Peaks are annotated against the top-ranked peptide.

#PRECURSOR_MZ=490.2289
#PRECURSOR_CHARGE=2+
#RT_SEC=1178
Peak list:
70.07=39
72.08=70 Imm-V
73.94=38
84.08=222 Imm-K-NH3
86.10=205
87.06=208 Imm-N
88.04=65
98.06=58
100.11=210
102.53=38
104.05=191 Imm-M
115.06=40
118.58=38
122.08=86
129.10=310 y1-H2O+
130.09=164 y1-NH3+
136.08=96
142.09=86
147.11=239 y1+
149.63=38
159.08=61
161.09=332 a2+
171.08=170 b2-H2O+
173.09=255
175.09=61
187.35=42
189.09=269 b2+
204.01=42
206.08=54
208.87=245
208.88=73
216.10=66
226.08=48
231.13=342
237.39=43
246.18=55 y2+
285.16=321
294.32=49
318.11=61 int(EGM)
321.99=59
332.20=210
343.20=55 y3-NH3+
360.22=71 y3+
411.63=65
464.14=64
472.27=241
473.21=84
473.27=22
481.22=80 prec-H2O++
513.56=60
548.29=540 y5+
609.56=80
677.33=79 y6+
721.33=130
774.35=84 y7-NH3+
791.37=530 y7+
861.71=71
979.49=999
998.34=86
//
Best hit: STNEGMNVK (prob. 99%)
PTMs: none
Chemical formula: C38H66N12O16S
Mass error: -0.8 ppm
Intensity explained: 43%
Backbone bonds with an ion: 6 of 8
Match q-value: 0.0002
Protein match: Glutamate receptor ionotropic, NMDA 2A (GRIN2A, Q12879)
Residues: 445-453
Organism: Homo sapiens
Precursor neutral mass: 978.443 Da

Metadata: The sample analysed here came from Homo sapiens. Sample details: material: lung tumor tissue; clinical group: non-small cell lung carcinoma; extract: MHC class I immunoprecipitation (W6/32), eluted peptides. Data were acquired on peptides that had not been treated with a protease. Spectra from orbitrap.